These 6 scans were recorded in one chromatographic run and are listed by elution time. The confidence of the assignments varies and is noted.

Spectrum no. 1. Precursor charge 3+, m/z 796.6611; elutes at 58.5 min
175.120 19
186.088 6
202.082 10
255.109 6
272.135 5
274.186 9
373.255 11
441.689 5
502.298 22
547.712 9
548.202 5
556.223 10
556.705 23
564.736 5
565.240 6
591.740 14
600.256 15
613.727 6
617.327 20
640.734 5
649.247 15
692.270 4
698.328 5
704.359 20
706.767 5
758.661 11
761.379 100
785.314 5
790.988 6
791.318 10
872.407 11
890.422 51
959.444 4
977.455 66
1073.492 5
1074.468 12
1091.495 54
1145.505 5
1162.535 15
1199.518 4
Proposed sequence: DRKNS[Phospho]DSNDNANSEGSDEVVR
Probability correct: 65%
Next best: DRKNSDS[Phospho]NDNANSEGSDEVVR (prob. 35%)
The peaks do not settle the modification site.
Matched peaks (top candidate): y1 175.120 | int NA 186.088 | int SN 202.082 | b2-NH3 255.109 | b2 272.135 | y2 274.186 | y3 373.255 | y4 502.298 | b9²⁺ 556.705 | b10-H3PO4²⁺ 564.736 | b10-H3PO4²⁺+i 565.240 | b11-H3PO4²⁺ 600.256 | b10²⁺ 613.727 | y5 617.327 | b11-NH3²⁺ 640.734 | b11²⁺ 649.247 | b6-H3PO4 698.328 | y6 704.359 | y7 761.379 | precursor-NH3³⁺ 790.988 | precursor-NH3³⁺+i 791.318 | y8-H2O 872.407 | y8 890.422 | y9-H2O 959.444 | y9 977.455 | y10-H2O 1073.492 | y10-NH3 1074.468 | y10 1091.495 | y11-NH3 1145.505 | y11 1162.535

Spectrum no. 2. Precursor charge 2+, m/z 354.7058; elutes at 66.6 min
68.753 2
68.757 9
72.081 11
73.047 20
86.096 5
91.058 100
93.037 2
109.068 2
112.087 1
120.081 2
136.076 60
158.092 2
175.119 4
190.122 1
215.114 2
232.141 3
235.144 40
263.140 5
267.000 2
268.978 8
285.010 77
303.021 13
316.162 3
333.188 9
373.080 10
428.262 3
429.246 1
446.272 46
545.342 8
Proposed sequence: no peptide assigned

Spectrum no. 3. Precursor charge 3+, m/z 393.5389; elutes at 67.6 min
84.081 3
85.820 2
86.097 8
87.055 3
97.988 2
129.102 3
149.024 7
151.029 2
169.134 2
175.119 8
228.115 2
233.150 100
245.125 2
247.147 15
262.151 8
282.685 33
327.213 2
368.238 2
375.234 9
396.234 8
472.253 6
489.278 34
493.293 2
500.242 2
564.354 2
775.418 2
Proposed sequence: RAVS[Phospho]PVNLSR
Probability correct: 99%
Matched peaks: immonium L/I 86.097 | immonium N 87.055 | y1 175.119 | y2-NH3 245.125 | b5-H3PO4²⁺ 247.147 | y2 262.151 | b3 327.213 | y3 375.234 | b4-H3PO4 396.234 | y4-NH3 472.253 | y4 489.278 | b5-H3PO4 493.293

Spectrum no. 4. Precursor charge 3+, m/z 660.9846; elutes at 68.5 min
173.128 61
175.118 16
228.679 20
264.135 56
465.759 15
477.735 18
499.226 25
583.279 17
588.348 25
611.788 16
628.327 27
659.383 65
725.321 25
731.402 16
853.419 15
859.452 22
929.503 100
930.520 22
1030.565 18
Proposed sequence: SRDAS[Phospho]PEKTPTESVQLR
Probability correct: 75%
Next best: S[Phospho]RDASPEKTPTESVQLR (prob. 15%)
The peaks do not settle the modification site.
Matched peaks (top candidate): y1 175.118 | b9-H3PO4²⁺ 477.735 | b5-H3PO4 499.226 | precursor-H3PO4³⁺ 628.327 | b7-H3PO4 725.321 | y6 731.402 | b8-H3PO4 853.419 | y8 929.503 | y9 1030.565

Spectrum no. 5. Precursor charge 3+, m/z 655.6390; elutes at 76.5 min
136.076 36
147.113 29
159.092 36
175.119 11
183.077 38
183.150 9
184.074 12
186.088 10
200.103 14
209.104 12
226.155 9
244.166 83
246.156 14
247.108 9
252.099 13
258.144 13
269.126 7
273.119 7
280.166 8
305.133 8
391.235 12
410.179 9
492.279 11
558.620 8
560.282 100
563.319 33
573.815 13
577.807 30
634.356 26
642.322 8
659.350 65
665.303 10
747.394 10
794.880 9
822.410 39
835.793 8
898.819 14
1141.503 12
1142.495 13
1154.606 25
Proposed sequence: not identified
Some peaks fit a peptide that may have been co-isolated: NAHSATTWSGQYVGGAEAR, 3+, precursor 654.97. Ions: y1 175.119 | b2 186.088 | y2 246.156 | b4 410.179 | y6 560.282 | y7 659.350 | y8 822.410 | b11 1141.503

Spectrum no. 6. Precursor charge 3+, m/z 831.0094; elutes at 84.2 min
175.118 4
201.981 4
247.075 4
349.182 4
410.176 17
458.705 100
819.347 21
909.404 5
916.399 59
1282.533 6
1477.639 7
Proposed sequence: MDELEKYSSES[Phospho]PVPPEEDSSR
Probability correct: 65%
Next best: MDELEKYSS[Phospho]ESPVPPEEDSSR (prob. 15%); MDELEKYS[Phospho]SESPVPPEEDSSR (prob. 10%)
The peaks do not settle the modification site.
Matched peaks (top candidate): y1 175.118 | b2 247.075 | y3 349.182 | y7²⁺ 410.176 | y8²⁺ 458.705 | y7 819.347 | b7 909.404 | y8 916.399 | b13-H3PO4 1477.639

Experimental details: Source species: Caenorhabditis elegans. Sample details: material: whole animals, neuronal proteins labelled by TurboID; genotype: pan-neuronal pkc-1(A160E) gain of function; pan-neuronal TurboID; time: young adult; extract: streptavidin-enriched proteins, phosphopeptides. Cleavage enzyme: trypsin. The instrument was Q Exactive HF, and the fragmentation method was HCD.